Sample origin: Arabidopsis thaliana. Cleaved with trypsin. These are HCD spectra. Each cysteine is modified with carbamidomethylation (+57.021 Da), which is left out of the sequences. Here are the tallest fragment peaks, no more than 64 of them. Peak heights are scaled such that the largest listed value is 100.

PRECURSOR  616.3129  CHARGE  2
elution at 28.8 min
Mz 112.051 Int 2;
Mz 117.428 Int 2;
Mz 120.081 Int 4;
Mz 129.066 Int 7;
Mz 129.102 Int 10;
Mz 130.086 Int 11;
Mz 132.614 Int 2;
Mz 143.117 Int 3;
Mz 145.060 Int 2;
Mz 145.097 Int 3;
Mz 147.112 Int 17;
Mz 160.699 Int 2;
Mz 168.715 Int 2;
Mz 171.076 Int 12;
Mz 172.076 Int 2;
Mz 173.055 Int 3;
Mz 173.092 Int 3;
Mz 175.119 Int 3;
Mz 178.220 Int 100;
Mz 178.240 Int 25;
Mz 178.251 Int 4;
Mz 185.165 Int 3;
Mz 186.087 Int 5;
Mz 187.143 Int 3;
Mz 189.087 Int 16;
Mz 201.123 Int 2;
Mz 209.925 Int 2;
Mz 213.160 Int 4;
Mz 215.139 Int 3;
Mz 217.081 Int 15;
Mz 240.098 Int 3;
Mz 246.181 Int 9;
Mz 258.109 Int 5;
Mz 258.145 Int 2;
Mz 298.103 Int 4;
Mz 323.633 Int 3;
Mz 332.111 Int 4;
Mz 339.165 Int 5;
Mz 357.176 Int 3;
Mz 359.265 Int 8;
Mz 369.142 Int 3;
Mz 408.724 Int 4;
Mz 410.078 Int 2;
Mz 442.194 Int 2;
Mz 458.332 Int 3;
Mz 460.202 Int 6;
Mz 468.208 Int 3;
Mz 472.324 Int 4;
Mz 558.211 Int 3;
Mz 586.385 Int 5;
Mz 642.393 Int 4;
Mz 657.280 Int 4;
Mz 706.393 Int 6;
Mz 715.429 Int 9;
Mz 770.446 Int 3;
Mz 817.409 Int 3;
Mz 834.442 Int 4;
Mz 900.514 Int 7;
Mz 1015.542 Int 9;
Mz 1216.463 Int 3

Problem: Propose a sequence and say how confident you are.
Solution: TDDGQEQVLVK (prob. 99%)

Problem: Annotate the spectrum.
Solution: 147.112 -> y1; 246.181 -> y2; 359.265 -> y3; 458.332 -> y4; 586.385 -> y5; 715.429 -> y6; 900.514 -> y8; 1015.542 -> y9; 217.081 -> b2; 332.111 -> b3; 129.102 -> y1-H2O; 130.086 -> y1-NH3; 189.087 -> a2; 339.165 -> internal EQV-H2O; 357.176 -> internal EQV